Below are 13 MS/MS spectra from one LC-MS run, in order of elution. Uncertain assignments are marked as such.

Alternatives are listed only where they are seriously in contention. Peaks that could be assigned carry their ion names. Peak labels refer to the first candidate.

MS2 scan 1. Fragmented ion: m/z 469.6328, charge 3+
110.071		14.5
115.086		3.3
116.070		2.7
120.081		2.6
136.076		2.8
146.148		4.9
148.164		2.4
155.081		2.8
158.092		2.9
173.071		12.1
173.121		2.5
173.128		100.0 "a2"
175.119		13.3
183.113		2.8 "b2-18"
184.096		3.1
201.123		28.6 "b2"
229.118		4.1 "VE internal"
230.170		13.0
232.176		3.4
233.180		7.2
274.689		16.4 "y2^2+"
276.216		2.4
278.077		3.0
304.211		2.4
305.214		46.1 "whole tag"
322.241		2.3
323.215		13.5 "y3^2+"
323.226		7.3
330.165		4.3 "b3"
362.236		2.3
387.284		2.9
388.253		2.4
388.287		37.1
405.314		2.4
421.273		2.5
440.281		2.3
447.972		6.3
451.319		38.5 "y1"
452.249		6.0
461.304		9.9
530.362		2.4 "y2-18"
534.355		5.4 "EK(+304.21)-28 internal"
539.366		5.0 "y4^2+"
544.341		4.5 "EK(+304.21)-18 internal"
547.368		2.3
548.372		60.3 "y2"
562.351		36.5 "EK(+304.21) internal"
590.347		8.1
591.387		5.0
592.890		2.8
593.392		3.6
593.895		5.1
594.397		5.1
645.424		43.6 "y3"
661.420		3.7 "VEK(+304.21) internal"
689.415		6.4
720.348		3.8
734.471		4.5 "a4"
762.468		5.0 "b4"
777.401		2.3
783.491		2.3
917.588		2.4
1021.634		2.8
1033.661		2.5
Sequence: TVEK(+304.21)PPK(+304.21) (95%)
Molecular formula: C52[13C]14H113N11[15N]4O17
Residues the ladder does not order: T1-V2

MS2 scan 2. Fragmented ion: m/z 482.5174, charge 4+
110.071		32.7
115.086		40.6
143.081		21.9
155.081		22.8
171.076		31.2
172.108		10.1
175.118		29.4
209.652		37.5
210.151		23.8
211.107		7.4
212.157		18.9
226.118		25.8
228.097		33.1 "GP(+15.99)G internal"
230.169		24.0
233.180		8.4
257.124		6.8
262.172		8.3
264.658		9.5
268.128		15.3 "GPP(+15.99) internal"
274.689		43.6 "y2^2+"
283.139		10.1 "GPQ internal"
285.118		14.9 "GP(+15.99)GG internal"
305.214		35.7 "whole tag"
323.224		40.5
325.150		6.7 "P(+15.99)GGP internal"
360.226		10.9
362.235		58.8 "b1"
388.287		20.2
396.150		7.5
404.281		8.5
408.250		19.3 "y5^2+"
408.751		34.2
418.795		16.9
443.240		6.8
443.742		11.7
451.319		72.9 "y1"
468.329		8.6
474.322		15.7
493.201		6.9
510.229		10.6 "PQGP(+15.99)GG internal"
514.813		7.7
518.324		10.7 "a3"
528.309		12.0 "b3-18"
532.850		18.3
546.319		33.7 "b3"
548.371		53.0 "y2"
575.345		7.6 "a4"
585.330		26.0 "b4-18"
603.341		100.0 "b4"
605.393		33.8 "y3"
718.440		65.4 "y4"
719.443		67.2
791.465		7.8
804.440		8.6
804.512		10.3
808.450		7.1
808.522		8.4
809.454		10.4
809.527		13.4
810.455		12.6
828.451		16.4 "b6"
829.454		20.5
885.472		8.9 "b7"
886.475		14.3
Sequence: (+304.21)-GPSGPQGP(+15.99)GGPP(+15.99)GPK(+304.21) (70%)

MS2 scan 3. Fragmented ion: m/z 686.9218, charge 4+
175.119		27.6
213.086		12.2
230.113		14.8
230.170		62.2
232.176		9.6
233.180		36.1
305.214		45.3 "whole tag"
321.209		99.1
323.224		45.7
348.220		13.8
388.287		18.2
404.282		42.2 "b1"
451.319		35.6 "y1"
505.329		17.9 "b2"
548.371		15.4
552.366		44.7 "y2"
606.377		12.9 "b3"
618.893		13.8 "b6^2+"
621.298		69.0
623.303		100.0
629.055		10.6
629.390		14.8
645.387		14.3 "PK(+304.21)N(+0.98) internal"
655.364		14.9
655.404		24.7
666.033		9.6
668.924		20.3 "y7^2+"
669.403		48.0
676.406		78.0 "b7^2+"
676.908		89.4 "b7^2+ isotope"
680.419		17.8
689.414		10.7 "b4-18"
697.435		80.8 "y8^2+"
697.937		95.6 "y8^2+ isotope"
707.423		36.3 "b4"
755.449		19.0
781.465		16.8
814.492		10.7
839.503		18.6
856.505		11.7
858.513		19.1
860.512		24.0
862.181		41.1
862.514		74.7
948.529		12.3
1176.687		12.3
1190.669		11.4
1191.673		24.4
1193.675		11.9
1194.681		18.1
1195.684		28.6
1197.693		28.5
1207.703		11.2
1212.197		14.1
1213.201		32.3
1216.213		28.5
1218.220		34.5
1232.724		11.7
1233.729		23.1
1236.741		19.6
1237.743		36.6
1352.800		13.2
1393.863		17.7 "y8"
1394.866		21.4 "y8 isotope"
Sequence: (+304.21)-VTTTPK(+304.21)N(+0.98)GPGPTK(+304.21)TK(+304.21) (99%)
Molecular formula: C98[13C]28H214N22[15N]8O35
Organism: Homo sapiens
Residues the ladder does not order: P5-K6, P9-K13

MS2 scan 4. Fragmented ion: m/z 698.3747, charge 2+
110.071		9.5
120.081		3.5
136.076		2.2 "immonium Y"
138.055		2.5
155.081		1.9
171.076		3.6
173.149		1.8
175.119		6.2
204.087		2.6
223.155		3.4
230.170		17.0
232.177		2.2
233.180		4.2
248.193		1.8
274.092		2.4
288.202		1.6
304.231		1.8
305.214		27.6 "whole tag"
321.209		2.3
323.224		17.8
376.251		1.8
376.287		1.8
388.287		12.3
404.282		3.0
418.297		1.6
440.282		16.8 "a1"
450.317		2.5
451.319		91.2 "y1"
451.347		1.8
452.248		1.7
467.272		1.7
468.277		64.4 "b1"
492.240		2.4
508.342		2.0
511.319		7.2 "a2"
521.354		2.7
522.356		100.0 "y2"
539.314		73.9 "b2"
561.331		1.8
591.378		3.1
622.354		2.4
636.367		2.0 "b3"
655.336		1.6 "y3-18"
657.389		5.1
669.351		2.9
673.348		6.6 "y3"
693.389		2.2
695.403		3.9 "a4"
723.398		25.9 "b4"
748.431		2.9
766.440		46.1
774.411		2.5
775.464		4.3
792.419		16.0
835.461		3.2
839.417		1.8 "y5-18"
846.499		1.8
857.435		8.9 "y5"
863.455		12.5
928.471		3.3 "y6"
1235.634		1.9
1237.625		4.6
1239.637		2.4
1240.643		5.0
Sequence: (+304.21)-YAPSC(+47.98)AK(+304.21) (90%)
Molecular formula: C48[13C]14H100N10[15N]4O19S
Organism: Homo sapiens
Residues the ladder does not order: none

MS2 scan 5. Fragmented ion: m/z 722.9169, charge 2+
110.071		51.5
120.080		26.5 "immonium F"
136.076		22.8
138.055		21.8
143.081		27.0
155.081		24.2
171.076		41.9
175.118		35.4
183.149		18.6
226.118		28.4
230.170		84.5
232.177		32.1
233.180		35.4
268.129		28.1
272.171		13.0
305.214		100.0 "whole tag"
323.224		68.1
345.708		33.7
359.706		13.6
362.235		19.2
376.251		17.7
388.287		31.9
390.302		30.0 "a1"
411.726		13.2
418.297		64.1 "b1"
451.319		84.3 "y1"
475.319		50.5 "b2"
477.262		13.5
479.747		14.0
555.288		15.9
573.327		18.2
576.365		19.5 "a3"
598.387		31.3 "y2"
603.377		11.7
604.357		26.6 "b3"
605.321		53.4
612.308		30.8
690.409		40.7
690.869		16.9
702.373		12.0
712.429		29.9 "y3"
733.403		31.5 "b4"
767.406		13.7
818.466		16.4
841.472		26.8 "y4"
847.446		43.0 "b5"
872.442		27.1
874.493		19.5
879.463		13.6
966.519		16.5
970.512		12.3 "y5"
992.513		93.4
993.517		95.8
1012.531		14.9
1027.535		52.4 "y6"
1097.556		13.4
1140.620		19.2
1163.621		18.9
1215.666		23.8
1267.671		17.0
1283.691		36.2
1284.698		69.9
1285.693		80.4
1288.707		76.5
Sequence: (+304.21)-LGEENFK(+304.21) (99%)
Molecular formula: C53[13C]14H107N11[15N]4O19
Organism: Homo sapiens
Residues the ladder does not order: none

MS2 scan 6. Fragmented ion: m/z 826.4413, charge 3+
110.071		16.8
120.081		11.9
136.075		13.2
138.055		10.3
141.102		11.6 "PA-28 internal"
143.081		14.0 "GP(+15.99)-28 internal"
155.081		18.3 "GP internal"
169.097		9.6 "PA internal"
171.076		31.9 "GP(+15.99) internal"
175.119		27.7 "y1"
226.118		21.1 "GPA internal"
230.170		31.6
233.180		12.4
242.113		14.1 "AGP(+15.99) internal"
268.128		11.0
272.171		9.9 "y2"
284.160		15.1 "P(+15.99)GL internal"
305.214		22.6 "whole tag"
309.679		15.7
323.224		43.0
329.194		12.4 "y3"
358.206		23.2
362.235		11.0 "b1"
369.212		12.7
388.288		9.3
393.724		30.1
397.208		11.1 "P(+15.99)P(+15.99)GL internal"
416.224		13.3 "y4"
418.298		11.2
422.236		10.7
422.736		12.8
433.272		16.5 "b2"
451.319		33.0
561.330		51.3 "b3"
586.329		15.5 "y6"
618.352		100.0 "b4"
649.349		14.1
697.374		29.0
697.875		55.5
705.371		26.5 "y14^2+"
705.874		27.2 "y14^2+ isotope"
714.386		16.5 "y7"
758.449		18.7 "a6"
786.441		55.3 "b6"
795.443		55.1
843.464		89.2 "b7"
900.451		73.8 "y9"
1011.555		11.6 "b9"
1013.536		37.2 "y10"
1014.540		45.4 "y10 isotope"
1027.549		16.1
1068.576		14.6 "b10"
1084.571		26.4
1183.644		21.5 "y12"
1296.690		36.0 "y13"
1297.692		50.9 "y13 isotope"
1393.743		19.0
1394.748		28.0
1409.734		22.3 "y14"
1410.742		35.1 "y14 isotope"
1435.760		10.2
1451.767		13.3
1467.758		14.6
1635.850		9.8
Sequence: (+304.21)-GAQGPAGPAGP(+15.99)P(+15.99)GLIGEQGISGPR (50%); else (+304.21)-GAQGPAGP(+15.99)AGPP(+15.99)GLIGEQGISGPR (25%)
The fragments leave the site open.

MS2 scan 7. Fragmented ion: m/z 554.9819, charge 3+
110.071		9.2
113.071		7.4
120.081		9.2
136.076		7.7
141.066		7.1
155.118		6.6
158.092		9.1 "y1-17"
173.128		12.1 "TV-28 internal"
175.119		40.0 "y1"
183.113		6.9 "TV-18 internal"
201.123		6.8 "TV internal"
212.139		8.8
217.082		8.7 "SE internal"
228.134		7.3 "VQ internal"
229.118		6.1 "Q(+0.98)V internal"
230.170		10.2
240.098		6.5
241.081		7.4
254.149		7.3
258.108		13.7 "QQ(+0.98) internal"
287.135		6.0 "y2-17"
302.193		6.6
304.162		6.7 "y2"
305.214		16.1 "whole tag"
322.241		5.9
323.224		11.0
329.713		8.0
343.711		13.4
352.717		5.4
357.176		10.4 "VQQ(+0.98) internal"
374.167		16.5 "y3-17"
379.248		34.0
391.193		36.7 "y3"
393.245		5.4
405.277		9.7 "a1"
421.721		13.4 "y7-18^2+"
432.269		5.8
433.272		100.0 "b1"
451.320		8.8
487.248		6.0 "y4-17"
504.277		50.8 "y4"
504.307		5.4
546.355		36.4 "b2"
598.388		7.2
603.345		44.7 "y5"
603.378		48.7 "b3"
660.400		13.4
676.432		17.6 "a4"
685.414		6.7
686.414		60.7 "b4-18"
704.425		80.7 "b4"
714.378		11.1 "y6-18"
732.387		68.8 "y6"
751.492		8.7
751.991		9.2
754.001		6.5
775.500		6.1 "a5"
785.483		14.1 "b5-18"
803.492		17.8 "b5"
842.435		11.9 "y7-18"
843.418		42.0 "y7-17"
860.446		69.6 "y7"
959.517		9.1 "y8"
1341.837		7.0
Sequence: (+304.21)-QLGTVQQ(+0.98)VISER (99%)
Molecular formula: C65[13C]7H124N18[15N]2O24
Organism: Homo sapiens
Residues the ladder does not order: none

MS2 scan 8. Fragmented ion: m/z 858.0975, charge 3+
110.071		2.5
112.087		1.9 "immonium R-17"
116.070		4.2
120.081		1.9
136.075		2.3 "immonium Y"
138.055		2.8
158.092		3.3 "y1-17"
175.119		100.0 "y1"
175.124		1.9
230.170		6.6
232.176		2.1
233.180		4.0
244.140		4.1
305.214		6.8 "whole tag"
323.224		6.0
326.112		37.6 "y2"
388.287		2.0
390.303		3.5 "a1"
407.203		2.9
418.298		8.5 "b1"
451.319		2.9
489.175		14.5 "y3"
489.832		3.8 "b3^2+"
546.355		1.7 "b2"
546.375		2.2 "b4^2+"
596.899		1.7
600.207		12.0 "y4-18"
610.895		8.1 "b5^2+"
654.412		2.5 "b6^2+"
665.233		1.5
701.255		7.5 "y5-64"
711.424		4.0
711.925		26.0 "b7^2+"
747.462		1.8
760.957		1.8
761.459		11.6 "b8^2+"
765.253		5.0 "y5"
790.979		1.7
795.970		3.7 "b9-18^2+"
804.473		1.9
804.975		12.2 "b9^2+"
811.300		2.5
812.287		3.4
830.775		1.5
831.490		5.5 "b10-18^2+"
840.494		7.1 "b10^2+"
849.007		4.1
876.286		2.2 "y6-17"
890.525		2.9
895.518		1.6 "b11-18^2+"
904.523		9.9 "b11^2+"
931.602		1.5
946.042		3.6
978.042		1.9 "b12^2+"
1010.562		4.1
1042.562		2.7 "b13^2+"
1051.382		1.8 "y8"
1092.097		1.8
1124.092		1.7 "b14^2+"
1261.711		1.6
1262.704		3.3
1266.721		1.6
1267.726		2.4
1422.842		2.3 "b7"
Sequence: (+304.21)-IQK(+304.21)LESDVSAQM(+15.99)EYC(+47.98)R (90%)
Molecular formula: C95[13C]14H180N24[15N]4O38S2
Organism: Homo sapiens
Residues the ladder does not order: none

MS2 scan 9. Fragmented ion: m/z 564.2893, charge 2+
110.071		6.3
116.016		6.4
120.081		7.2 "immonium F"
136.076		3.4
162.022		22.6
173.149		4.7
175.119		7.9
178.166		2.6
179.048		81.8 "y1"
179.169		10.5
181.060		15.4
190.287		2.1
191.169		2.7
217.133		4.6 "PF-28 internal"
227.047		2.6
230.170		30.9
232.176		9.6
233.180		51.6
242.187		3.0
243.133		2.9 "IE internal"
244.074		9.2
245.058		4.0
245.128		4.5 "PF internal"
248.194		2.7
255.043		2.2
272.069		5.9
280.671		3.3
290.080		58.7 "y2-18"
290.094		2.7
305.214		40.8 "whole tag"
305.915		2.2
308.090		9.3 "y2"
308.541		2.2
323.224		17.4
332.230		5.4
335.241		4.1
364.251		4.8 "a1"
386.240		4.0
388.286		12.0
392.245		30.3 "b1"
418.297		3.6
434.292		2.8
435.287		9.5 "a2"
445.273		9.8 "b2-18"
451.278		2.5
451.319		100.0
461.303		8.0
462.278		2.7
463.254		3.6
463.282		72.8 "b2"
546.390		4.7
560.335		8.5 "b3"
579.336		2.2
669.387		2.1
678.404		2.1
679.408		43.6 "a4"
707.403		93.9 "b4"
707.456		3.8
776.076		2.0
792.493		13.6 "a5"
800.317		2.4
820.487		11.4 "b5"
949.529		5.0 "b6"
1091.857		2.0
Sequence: (+304.21)-SAPFIEC(+57.02) (99%)
Molecular formula: C44[13C]7H79N9[15N]2O15S
Residues the ladder does not order: none

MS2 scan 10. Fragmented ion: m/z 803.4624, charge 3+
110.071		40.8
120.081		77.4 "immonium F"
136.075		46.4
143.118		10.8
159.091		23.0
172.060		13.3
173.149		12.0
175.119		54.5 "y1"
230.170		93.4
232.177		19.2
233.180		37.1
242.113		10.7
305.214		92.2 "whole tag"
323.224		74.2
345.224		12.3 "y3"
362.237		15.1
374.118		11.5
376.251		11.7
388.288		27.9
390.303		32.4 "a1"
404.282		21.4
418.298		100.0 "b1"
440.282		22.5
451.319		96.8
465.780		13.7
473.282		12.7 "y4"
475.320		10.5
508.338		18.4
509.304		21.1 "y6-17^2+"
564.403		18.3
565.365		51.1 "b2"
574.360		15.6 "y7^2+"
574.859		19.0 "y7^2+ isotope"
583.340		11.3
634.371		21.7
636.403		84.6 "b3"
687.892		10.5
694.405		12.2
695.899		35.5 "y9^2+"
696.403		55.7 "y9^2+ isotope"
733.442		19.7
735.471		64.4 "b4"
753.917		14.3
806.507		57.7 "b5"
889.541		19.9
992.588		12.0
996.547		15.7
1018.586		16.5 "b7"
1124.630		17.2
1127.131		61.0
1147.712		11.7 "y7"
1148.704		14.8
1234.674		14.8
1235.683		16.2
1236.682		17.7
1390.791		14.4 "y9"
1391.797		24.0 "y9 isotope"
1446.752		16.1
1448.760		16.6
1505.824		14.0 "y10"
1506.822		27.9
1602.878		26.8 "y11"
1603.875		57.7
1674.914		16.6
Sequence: (+304.21)-LFAVAPN(+0.98)QN(+0.98)LK(+304.21)EQGLR (85%); else (+304.21)-LFAVAPN(+0.98)Q(+0.98)NLK(+304.21)EQGLR (10%)
The fragments leave the site open.
Molecular formula: C96[13C]14H180N24[15N]4O31
Organism: Homo sapiens
Residues the ladder does not order: Q8-N9, L10-E12, G14-L15

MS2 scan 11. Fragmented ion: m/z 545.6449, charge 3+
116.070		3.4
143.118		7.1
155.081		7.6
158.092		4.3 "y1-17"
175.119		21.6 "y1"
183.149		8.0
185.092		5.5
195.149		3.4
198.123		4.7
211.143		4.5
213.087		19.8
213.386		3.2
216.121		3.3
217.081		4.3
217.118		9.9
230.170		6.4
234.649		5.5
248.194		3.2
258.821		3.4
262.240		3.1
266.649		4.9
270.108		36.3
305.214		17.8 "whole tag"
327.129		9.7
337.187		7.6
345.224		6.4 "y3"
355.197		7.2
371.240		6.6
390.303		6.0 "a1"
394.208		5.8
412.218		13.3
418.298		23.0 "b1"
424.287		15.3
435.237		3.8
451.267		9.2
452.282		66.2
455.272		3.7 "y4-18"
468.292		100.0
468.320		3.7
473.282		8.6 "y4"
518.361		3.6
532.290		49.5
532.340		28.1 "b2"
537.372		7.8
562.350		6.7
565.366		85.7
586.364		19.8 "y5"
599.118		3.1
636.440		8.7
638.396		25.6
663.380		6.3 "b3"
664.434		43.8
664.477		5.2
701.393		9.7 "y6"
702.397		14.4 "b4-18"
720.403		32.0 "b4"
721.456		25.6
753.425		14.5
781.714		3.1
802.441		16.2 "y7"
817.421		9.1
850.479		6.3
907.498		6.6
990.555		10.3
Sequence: (+304.21)-LNMGITDLQGLR (90%)
Molecular formula: C64[13C]7H124N18[15N]2O21S
Residues the ladder does not order: G10-L11

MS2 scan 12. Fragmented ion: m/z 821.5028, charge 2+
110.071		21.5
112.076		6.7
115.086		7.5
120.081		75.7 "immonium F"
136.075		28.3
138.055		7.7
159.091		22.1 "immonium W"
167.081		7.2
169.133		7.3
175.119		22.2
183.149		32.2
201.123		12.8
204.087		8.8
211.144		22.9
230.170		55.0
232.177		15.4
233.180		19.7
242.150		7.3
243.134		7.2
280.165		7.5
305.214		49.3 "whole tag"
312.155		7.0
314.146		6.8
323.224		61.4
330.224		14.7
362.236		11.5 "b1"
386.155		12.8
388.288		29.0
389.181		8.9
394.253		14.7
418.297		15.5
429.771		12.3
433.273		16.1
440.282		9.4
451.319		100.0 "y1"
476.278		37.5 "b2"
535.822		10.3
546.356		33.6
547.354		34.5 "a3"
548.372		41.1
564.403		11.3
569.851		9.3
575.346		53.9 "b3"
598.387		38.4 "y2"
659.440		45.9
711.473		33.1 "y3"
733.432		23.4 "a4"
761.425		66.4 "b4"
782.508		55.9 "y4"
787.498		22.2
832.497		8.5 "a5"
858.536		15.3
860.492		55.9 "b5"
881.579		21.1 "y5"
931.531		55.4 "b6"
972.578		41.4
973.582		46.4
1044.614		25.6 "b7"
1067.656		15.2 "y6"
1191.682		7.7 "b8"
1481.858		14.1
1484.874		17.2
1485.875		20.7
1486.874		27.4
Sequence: (+304.21)-GNVWVALFK(+304.21) (99%)
Molecular formula: C67[13C]14H126N14[15N]4O17
Organism: Homo sapiens
Residues the ladder does not order: none

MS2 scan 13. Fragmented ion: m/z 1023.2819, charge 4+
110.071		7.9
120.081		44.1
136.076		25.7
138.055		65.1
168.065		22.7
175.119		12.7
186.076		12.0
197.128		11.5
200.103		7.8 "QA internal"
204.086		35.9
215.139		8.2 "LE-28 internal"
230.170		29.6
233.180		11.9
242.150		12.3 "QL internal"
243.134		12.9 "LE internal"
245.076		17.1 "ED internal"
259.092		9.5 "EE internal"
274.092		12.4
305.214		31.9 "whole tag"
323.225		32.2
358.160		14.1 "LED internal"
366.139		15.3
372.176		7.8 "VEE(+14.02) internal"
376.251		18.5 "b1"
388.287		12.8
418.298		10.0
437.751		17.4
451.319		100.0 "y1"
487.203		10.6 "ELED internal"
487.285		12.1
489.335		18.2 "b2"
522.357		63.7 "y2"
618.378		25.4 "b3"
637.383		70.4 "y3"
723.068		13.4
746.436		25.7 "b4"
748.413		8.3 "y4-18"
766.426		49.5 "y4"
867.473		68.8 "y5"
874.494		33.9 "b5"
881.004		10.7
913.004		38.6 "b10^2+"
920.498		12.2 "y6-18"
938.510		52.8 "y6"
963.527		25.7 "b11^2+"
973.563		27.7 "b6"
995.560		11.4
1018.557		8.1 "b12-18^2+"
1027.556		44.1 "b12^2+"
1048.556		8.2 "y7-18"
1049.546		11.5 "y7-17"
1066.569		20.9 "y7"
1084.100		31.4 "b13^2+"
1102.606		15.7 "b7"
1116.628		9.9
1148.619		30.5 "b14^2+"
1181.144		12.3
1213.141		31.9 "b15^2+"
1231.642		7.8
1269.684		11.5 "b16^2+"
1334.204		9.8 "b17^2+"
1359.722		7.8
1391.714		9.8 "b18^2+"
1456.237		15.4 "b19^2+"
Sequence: (+304.21)-ALEQQVEE(+14.02)M(+15.99)K(+304.21)TQLEELEDELQATEDAK(+304.21) (70%); else (+304.21)-ALEQQVE(+14.02)EM(+15.99)K(+304.21)TQLEELEDELQATEDAK(+304.21) (20%)
The fragments leave the site open.
Organism: Homo sapiens

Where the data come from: Sampled organism(s): Homo sapiens. Proteolysis was carried out with trypsin. Run on Orbitrap Exploris 480, fragmented with HCD.